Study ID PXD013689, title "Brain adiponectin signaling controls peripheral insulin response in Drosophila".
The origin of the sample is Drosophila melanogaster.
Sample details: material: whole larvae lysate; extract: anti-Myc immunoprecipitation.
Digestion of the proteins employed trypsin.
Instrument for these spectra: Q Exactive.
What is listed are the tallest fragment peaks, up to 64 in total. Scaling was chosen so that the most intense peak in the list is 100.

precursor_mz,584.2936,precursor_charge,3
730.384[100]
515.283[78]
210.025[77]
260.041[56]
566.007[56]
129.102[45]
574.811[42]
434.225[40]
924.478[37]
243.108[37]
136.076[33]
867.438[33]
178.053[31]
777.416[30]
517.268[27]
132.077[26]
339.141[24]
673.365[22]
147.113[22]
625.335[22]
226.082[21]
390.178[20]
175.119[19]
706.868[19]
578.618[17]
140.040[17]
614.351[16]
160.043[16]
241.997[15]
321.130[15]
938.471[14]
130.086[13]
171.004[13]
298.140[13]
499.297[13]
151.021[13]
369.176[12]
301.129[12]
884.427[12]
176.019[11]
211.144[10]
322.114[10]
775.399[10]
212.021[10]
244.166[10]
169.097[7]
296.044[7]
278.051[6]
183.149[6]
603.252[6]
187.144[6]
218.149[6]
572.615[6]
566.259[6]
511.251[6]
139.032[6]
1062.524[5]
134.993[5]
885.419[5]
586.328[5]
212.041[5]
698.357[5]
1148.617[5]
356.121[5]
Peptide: SNHYTPLAHGSSPLNR
P(correct): 0.99
Modified residues: none
Precursor mass error: +2.4 ppm
Share of listed intensity explained: 38%
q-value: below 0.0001
Order taken from the database: S1-N2, P6-L7, P13-N15
Peak identities:
ion	m/z
imm. Y	136.08
y1	175.12
b3-H2O	321.13
b3-NH3	322.11
b3	339.14
y8++	434.23
y4	499.30
b9++	511.25
y14+++	517.27
y11++	574.81
p-NH3+++	578.62
y5	586.33
b5	603.25
y12++	625.34
y6	673.37
y13-NH3++	698.36
y13++	706.87
y7	730.38
y14++	775.40
y8	867.44
b8	884.43
y9	938.47
y11	1148.62
Likely co-fragmented peptide: NQFYVPAEAK/2 at m/z 583.80, with y1 147.11, y2 218.15, b2 243.11, b3 390.18, y5 515.28, y6 614.35, y7 777.42, y8 924.48